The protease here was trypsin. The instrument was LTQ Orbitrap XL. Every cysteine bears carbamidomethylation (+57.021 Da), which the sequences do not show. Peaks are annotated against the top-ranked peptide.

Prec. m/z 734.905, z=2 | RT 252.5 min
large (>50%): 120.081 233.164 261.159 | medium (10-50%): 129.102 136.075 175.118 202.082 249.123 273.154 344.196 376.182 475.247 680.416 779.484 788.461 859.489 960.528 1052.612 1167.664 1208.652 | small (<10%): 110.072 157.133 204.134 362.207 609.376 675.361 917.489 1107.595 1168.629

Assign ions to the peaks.
immonium F 120.081; y1-H2O 129.102; y2 204.134; a2 233.164; internal FT 249.123; b2 261.159; b3-H2O 344.196; b3 362.207; y4 376.182; y5 475.247; y7 675.361; y8 788.461; y9 859.489; y10 960.528; y11 1107.595; y12 1208.652

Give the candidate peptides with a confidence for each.
IFTFTALTVVGDGK [99%]

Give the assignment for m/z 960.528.
What appears at m/z 960.528 is y10, namely the last 10 residues (TALTVVGDGK), charge 1+.

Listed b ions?
b2 and b3.

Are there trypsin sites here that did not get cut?
No missed sites.